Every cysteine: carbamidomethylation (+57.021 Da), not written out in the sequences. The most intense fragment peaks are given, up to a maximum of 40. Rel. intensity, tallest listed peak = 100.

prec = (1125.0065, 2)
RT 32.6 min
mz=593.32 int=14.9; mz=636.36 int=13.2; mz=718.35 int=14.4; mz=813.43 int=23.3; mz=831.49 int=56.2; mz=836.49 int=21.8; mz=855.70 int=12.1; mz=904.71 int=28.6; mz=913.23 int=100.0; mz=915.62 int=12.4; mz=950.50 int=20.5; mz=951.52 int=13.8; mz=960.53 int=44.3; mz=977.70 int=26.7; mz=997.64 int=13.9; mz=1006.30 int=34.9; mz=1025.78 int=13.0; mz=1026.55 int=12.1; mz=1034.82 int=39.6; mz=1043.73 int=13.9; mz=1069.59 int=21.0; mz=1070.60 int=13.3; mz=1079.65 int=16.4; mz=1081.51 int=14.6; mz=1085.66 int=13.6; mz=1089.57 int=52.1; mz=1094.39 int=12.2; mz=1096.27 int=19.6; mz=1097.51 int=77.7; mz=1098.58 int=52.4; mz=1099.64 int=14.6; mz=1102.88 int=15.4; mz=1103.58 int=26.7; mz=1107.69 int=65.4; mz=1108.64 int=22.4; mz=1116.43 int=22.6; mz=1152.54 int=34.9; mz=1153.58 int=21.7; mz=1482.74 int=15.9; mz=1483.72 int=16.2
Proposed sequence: THNRTPENFPCKNLDENY
Confidence: 0.99
Mods: only the fixed ones; Formula: C95H141N29O33S; Theoretical neutral mass: 2247.9967 Da; Error: +0.8 ppm; Matched intensity: 50%; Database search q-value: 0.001; Protein match: Plasminogen (PLG, P00747); Protein positions: 306-323; Taxon: Homo sapiens; Observed mass: 2247.998 Da; Order not fixed by the main ion series: T1-H2, N3-E7, P10-K12, N13-L14
Labelled peaks: 593.32 -> b5-NH3, 636.36 -> y5-NH3, 836.49 -> b7, 855.70 -> b14++, 913.23 -> b15++, 950.50 -> b8, 951.52 -> b8 iso1, 977.70 -> b16++, 1006.30 -> y16++, 1034.82 -> b17++, 1069.59 -> a9, 1097.51 -> b9, 1098.58 -> b9 iso1, 1152.54 -> y9, 1153.58 -> y9 iso1, 1482.74 -> b12, 1483.72 -> b12 iso1

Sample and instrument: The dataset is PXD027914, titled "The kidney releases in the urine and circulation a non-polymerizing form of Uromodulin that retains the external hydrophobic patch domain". Sample source (organism): Homo sapiens. Cleavage enzyme: chymotrypsin. Which fragmentation method? CID. Fragment m/z values are accurate only to about 0.5.